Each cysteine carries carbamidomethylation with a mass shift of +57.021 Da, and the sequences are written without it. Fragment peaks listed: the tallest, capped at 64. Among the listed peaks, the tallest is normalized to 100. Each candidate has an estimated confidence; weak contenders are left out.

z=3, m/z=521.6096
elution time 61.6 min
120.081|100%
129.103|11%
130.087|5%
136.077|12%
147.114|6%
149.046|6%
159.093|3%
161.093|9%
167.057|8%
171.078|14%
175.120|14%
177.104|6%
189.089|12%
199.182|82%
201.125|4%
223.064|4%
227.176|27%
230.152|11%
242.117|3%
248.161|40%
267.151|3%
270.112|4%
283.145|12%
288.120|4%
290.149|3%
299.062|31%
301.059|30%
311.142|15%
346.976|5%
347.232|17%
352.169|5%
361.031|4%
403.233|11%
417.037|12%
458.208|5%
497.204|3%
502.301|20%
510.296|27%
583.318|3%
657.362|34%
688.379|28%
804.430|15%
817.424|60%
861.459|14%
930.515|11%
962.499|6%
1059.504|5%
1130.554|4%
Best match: LLSTADTGFFYVTK
How sure: confident
Not ruled out: -
Theoretical neutral mass: 1561.8028 Da
Precursor mass error: +2.7 ppm
Intensity explained: 65%
Source protein: Large ribosomal subunit protein bL33 (rpmG, Q578A8)
Position in protein: 11-24
Species: Brucella abortus
Order not shown by the fragments: S3-D6
Matched peaks:
y1	147.114
y2	248.161
y3	347.232
y4	510.296
y5	657.362
y6	804.430
y7	861.459
y8	962.499
b2	227.176
y1-H2O	129.103
y1-NH3	130.087
y2-H2O	230.152
y9-H2O	1059.504
y10-H2O	1130.554
b6-H2O	583.318
a2	199.182
internal ST-CO	161.093
internal ST-H2O	171.078
internal ST	189.089
internal LS	201.125
internal TAD-H2O	270.112
internal FY-CO	283.145
internal TAD	288.120
internal FY	311.142
internal GFF	352.169
internal FFY	458.208
imm. F	120.081
imm. Y	136.077
Probably co-isolated: LLEWVIDR/2 at m/z 522.30, with y1 175.120, y2 290.149, y3 403.233, y4 502.301, y5 688.379, y6 817.424

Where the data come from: Biological source: Brucella abortus. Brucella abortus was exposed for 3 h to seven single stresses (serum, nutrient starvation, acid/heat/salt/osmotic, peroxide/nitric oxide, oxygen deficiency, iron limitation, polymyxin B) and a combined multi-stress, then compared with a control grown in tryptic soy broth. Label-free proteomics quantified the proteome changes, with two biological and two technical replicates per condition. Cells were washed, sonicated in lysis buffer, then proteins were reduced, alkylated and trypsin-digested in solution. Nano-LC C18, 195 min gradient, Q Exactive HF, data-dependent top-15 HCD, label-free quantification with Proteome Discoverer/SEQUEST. The sample: strain: 104-M; material: cells. Digestion enzyme: trypsin.